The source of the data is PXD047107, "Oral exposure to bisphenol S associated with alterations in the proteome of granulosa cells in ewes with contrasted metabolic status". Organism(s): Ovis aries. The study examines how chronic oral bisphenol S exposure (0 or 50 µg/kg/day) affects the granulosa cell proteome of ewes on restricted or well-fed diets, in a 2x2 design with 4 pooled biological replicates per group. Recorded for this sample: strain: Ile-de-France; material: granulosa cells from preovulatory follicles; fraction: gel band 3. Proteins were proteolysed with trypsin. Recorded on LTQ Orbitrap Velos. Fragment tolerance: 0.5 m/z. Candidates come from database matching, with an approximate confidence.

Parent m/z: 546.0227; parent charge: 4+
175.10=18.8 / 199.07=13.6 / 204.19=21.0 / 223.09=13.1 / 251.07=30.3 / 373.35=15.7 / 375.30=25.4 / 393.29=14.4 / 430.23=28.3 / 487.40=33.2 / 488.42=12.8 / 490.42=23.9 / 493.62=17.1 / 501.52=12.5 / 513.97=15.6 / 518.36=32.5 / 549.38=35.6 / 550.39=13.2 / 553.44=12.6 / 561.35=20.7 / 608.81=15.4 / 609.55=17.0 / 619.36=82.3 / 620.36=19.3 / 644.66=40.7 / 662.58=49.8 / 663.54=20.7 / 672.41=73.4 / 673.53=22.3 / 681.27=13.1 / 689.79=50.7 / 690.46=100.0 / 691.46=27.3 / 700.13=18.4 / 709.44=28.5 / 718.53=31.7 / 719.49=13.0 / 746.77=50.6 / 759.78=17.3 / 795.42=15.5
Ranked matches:
- [Carbamidomethyl]-KWDPYKQGFGNIATNAEGK: 15%
- K[Carbamidomethyl]WDPYKQGFGNIATNAEGK: 10%
- KWDPYK[Carbamidomethyl]QGFGNIATNAEGK: 5%
The peaks do not settle the modification site.
Annotated peaks (first sequence): y2 = 204.19, y5 = 518.36, y6 = 619.36, y7 = 690.46, y11²⁺ = 561.35, b3 = 487.40, b11²⁺ = 689.79, b12²⁺ = 746.77, b3 iso1 = 488.42, y6 iso1 = 620.36, y7 iso1 = 691.46